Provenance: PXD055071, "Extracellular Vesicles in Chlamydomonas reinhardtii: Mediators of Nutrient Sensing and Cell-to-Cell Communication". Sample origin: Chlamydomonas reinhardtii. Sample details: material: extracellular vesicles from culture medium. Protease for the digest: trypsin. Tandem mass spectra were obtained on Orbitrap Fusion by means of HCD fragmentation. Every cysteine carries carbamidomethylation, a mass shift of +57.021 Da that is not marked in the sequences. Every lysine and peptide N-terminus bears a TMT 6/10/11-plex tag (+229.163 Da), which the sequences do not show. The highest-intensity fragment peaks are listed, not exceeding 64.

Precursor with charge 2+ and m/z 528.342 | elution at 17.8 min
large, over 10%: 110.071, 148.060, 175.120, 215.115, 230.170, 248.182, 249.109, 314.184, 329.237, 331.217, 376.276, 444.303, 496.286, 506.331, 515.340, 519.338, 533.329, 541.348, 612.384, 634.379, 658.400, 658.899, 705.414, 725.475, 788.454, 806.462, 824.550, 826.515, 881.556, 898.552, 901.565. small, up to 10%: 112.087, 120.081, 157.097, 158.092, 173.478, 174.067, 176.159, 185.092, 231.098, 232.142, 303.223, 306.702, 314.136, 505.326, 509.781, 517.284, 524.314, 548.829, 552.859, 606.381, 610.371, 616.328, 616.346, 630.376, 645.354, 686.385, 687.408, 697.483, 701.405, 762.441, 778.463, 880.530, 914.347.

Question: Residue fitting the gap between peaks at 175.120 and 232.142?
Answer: Peak-to-peak difference 57.022; matches glycine (G), residue mass 57.021.

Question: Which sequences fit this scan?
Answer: TIAPIVGR [99%]

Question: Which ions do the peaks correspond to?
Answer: [(175.120, "y1"), (232.142, "y2"), (541.348, "y5"), (331.217, "b1"), (444.303, "b2"), (515.340, "b3"), (612.384, "b4"), (725.475, "b5"), (824.550, "b6"), (881.556, "b7"), (158.092, "y1-NH3"), (215.115, "y2-NH3"), (314.184, "y3-NH3"), (524.314, "y5-NH3"), (303.223, "a1"), (697.483, "a5"), (519.338, "precursor-H2O²⁺"), (112.087, "Imm-R-NH3"), (230.170, "cleaved tag")]

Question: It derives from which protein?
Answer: Uncharacterized protein (CHLRE_03g197350v5, A0A2K3DYR4), residues 83 to 90.

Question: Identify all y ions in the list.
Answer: y1, y2 and y5.

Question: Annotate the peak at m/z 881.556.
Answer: Identity of m/z 881.556: b7 - the first 7 residues (TIAPIVG), charge 1+.

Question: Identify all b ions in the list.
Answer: b1, b2, b3, b4, b5, b6 and b7.